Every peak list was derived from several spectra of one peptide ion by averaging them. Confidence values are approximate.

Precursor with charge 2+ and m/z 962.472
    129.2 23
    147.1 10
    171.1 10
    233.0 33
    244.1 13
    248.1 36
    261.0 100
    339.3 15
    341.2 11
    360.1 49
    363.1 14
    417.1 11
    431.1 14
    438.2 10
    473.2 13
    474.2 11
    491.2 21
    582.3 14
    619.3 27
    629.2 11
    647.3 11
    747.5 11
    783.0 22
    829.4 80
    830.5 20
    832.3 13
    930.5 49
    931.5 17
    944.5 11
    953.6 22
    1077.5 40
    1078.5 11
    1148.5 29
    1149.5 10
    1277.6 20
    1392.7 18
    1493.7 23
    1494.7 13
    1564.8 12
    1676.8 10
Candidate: MEVATDEAFTPIKQDTK
How sure: 0.99
PTMs: none
Bond coverage: 14 of 16
Annotated peaks:
    129.2 23 "?"
    147.1 10 "y1"
    171.1 10 "?"
    233.0 33 "a2"
    244.1 13 "?"
    248.1 36 "y2"
    261.0 100 "b2"
    339.3 15 "?"
    341.2 11 "?"
    360.1 49 "b3"
    363.1 14 "y3"
    417.1 11 "?"
    431.1 14 "b4"
    438.2 10 "?"
    473.2 13 "y4-18"
    474.2 11 "?"
    491.2 21 "y4"
    582.3 14 "?"
    619.3 27 "y5"
    629.2 11 "b6-18"
    647.3 11 "b6"
    747.5 11 "y13^2"
    783.0 22 "y14^2"
    829.4 80 "y7"
    830.5 20 "y7 M+1"
    832.3 13 "y15^2"
    930.5 49 "y8"
    931.5 17 "y8 M+1"
    944.5 11 "?"
    953.6 22 "parent-18^2"
    1077.5 40 "y9"
    1078.5 11 "y9 M+1"
    1148.5 29 "y10"
    1149.5 10 "y10 M+1"
    1277.6 20 "y11"
    1392.7 18 "y12"
    1493.7 23 "y13"
    1494.7 13 "y13 M+1"
    1564.8 12 "y14"
    1676.8 10 "b15"

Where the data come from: Material from Zea mays was analysed. Frag. method: HCD. Fragments were measured at unit resolution, so match them within 0.5 m/z.